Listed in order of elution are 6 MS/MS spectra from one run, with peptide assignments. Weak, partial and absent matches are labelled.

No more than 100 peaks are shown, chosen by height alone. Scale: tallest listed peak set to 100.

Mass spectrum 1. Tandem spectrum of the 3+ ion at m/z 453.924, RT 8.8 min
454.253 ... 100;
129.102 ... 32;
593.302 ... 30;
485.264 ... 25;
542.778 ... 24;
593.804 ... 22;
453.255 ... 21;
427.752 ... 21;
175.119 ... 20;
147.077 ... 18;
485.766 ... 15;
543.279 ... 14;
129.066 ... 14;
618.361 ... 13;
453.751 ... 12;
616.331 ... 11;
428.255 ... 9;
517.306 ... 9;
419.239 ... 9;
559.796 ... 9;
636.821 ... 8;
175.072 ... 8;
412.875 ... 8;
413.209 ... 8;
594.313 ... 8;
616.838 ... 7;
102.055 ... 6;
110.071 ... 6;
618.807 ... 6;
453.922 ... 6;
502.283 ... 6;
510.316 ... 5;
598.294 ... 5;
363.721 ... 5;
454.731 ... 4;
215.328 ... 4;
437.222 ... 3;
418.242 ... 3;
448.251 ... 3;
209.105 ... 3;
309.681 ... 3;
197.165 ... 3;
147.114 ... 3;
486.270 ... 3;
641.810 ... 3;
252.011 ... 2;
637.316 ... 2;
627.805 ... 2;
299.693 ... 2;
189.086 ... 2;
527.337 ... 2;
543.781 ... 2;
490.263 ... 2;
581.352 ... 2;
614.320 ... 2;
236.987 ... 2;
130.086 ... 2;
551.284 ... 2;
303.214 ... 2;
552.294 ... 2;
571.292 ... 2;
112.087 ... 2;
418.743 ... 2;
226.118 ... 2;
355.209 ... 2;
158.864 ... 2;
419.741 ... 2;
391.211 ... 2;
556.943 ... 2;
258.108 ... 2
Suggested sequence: unknown

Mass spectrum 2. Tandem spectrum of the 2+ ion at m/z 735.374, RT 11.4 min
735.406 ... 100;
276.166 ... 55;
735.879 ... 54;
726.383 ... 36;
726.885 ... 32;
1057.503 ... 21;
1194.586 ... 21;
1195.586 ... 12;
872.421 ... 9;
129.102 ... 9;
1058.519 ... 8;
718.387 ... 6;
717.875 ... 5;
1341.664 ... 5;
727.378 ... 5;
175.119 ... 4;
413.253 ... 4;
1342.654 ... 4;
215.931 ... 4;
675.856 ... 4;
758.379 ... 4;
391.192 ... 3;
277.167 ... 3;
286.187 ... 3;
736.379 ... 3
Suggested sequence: KGGAVGQNGGGPVDTR (probable, 90%)
Fragment matches: 175.119 [y1] | 276.166 [y2] | 391.192 [y3] | 758.379 [y8] | 872.421 [y9] | 1057.503 [y11] | 413.253 [b5] | 1194.586 [b14] | 277.167 [y2 M+1] | 1195.586 [b14 M+1]

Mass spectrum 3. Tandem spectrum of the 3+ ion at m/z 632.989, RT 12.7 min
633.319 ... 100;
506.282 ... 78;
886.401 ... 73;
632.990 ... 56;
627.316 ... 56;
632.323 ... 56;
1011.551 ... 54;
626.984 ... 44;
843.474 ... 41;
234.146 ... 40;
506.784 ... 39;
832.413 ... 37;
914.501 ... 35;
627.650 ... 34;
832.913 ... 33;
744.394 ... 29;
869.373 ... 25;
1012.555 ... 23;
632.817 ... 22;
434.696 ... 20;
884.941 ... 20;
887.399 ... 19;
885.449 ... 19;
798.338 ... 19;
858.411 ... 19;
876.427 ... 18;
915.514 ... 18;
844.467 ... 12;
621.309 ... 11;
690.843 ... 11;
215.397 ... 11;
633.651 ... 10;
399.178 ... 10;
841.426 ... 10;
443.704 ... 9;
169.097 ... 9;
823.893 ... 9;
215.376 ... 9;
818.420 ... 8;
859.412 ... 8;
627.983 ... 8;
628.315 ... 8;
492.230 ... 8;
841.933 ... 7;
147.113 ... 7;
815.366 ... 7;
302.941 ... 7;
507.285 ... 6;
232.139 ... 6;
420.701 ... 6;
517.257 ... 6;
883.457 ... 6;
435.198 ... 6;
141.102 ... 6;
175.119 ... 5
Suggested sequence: QSGERGEAAPAVARPGESK (secure, 99%)
Fragment matches: 147.113 [y1] | 234.146 [y2] | 517.257 [y5] | 744.394 [y7] | 843.474 [y8] | 914.501 [y9] | 1011.551 [y10] | 506.282 [y10²⁺] | 841.426 [y17²⁺] | 884.941 [y18²⁺] | 815.366 [b8] | 886.401 [b9] | 443.704 [b9²⁺] | 492.230 [b10²⁺] | 690.843 [b14²⁺] | 832.413 [b17²⁺] | 876.427 [y18-NH3²⁺] | 798.338 [b8-NH3] | 399.178 [b8-H2O²⁺] | 869.373 [b9-NH3] | 434.696 [b9-H2O²⁺] | 823.893 [b17-NH3²⁺] | 626.984 [prec-H2O³⁺] | 627.316 [prec-NH3³⁺] | 632.990 [prec³⁺] | 141.102 [int(AP-CO)] | 169.097 [int(AP)] | 435.198 [b9-H2O²⁺ M+1] | 506.784 [y10²⁺ M+1] | 507.285 [y10²⁺ M+2] | 627.650 [prec-NH3³⁺ M+1] | 627.983 [prec-NH3³⁺ M+2] | 628.315 [prec-NH3³⁺ M+3] | 633.319 [prec³⁺ M+1] | 633.651 [prec³⁺ M+2] | 832.913 [b17²⁺ M+1] | 841.933 [y17²⁺ M+1] | 885.449 [y18²⁺ M+1] | 887.399 [b9 M+1] | 1012.555 [y10 M+1]

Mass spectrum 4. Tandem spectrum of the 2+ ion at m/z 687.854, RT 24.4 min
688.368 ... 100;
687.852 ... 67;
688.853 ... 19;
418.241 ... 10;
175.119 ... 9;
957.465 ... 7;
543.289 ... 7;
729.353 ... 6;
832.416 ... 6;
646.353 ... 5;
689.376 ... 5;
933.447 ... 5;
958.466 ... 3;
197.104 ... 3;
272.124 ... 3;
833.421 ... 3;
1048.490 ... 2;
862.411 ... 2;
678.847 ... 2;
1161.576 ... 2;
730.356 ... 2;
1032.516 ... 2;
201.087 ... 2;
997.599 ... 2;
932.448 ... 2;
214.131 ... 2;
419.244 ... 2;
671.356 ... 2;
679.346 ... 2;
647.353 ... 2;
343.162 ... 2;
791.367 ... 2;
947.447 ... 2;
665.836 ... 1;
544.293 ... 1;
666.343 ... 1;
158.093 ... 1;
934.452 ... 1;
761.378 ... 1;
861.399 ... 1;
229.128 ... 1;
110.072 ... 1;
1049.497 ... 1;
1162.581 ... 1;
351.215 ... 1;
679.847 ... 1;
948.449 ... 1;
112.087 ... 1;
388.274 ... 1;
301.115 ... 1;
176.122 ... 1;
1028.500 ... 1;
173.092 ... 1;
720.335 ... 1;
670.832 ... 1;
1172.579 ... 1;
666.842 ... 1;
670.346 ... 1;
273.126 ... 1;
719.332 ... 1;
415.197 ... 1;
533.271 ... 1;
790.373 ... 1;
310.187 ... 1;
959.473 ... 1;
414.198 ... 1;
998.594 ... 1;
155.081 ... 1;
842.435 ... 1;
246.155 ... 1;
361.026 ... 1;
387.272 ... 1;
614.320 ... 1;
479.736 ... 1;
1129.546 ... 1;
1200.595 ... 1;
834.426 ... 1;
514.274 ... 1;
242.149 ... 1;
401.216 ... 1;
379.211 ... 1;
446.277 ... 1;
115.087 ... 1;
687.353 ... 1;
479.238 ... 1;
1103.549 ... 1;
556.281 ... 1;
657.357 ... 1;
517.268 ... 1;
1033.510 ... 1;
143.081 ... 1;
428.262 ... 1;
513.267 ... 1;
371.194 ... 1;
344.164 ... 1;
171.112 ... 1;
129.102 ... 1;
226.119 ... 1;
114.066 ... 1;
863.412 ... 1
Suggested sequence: GRLTDADIDATAR (secure, 99%)
Fragment matches: 175.119 [y1] | 246.155 [y2] | 418.241 [y4] | 533.271 [y5] | 646.353 [y6] | 761.378 [y7] | 832.416 [y8] | 947.447 [y9] | 1048.490 [y10] | 1161.576 [y11] | 214.131 [b2] | 428.262 [b4] | 543.289 [b5] | 614.320 [b6] | 729.353 [b7] | 842.435 [b8] | 957.465 [b9] | 479.238 [b9²⁺] | 1028.500 [b10] | 1129.546 [b11] | 1200.595 [b12] | 158.093 [y1-NH3] | 229.128 [y2-NH3] | 401.216 [y4-NH3] | 197.104 [b2-NH3] | 310.187 [b3-NH3] | 556.281 [b11-H2O²⁺] | 678.847 [prec-H2O²⁺] | 687.852 [prec²⁺] | 155.081 [int(AT-H2O)] | 173.092 [int(AT)] | 112.087 [immonium R-NH3] | 176.122 [y1 M+1] | 419.244 [y4 M+1] | 544.293 [b5 M+1] | 647.353 [y6 M+1] | 679.346 [prec-H2O²⁺ M+1] | 679.847 [prec-H2O²⁺ M+2] | 730.356 [b7 M+1] | 833.421 [y8 M+1] | 834.426 [y8 M+2] | 948.449 [y9 M+1] | 958.466 [b9 M+1] | 959.473 [b9 M+2] | 1049.497 [y10 M+1] | 1162.581 [y11 M+1]

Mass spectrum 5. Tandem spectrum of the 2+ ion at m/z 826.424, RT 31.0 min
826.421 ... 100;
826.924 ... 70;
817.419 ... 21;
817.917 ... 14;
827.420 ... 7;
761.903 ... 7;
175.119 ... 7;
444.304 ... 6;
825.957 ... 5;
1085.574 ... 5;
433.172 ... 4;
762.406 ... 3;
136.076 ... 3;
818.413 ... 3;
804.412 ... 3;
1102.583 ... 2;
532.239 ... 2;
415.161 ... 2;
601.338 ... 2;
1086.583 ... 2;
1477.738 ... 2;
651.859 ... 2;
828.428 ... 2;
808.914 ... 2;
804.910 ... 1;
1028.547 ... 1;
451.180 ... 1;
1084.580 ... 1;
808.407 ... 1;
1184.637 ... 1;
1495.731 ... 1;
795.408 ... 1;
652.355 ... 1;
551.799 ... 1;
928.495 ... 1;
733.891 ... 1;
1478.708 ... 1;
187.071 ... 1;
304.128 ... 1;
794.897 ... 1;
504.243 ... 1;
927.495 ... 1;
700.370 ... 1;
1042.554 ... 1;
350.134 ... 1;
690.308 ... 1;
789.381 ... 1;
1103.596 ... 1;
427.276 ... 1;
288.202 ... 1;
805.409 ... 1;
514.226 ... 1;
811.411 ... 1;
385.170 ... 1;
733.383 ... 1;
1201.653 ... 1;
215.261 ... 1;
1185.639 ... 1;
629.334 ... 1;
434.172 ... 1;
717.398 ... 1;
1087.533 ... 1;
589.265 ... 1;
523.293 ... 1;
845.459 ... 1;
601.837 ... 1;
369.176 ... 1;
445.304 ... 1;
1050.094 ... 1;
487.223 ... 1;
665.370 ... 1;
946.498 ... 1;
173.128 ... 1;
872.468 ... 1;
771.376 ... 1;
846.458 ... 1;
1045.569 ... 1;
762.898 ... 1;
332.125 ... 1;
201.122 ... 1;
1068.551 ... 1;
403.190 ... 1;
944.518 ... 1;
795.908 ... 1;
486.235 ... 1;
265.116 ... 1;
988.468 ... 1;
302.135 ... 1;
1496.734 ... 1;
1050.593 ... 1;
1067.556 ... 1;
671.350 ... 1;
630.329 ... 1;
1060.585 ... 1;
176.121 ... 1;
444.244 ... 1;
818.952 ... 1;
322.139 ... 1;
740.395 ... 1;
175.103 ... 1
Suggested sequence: EGYTVGTVQASDLRR (secure, 99%)
Fragment matches: 175.119 [y1] | 444.304 [y3] | 717.398 [y6] | 845.459 [y7] | 944.518 [y8] | 1045.569 [y9] | 523.293 [y9²⁺] | 1102.583 [y10] | 551.799 [y10²⁺] | 1201.653 [y11] | 601.338 [y11²⁺] | 651.859 [y12²⁺] | 733.383 [y13²⁺] | 761.903 [y14²⁺] | 187.071 [b2] | 350.134 [b3] | 451.180 [b4] | 1477.738 [b14] | 427.276 [y3-NH3] | 629.334 [y5-NH3] | 700.370 [y6-NH3] | 927.495 [y8-NH3] | 1028.547 [y9-NH3] | 1084.580 [y10-H2O] | 1085.574 [y10-NH3] | 1184.637 [y11-NH3] | 332.125 [b3-H2O] | 433.172 [b4-H2O] | 532.239 [b5-H2O] | 589.265 [b6-H2O] | 690.308 [b7-H2O] | 789.381 [b8-H2O] | 988.468 [b10-H2O] | 322.139 [a3] | 817.419 [prec-H2O²⁺] | 826.421 [prec²⁺] | 173.128 [int(TV-CO)] | 201.122 [int(TV)] | 265.116 [int(YT)] | 136.076 [immonium Y] | 176.121 [y1 M+1] | 434.172 [b4-H2O M+1] | 445.304 [y3 M+1] | 601.837 [y11²⁺ M+1] | 652.355 [y12²⁺ M+1] | 733.891 [y13²⁺ M+1] | 762.406 [y14²⁺ M+1] | 817.917 [prec-H2O²⁺ M+1] | 818.413 [prec-H2O²⁺ M+2] | 826.924 [prec²⁺ M+1] | 827.420 [prec²⁺ M+2] | 846.458 [y7 M+1] | 928.495 [y8-NH3 M+1] | 1086.583 [y10-NH3 M+1] | 1103.596 [y10 M+1] | 1185.639 [y11-NH3 M+1]

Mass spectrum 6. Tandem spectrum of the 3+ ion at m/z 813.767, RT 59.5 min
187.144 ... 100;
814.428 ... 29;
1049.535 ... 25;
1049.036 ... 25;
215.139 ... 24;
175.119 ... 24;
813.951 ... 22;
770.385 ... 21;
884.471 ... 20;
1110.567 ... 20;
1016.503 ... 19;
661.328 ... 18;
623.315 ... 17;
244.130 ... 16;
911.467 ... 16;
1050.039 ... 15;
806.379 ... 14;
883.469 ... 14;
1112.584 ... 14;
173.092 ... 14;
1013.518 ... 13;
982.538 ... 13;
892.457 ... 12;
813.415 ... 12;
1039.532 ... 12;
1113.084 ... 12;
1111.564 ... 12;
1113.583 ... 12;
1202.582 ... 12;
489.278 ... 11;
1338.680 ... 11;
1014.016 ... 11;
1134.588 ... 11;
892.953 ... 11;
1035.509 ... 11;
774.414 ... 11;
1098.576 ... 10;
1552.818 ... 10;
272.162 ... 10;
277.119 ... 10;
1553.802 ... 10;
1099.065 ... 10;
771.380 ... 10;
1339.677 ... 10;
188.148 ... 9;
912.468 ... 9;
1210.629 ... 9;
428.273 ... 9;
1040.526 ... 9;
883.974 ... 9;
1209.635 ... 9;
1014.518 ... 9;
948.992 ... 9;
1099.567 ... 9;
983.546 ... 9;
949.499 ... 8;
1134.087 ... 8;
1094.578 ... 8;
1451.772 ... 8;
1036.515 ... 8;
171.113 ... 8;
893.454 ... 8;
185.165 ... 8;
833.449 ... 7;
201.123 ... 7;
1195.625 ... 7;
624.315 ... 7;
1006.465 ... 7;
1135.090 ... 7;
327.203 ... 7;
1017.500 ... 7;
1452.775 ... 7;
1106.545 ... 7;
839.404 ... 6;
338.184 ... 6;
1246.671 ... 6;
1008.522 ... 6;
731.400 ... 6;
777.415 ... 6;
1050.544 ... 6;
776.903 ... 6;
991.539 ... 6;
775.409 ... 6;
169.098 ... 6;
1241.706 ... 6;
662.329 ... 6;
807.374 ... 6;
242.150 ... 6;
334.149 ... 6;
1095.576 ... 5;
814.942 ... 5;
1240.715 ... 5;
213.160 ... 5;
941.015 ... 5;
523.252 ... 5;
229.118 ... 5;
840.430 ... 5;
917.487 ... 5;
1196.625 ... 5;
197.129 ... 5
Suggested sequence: none found

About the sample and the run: The sample under study is from Frankia alni ACN14a. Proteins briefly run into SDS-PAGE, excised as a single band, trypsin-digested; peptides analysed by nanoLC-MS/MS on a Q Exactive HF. Recorded for this sample: strain: ACN14a. The proteins had been digested by trypsin.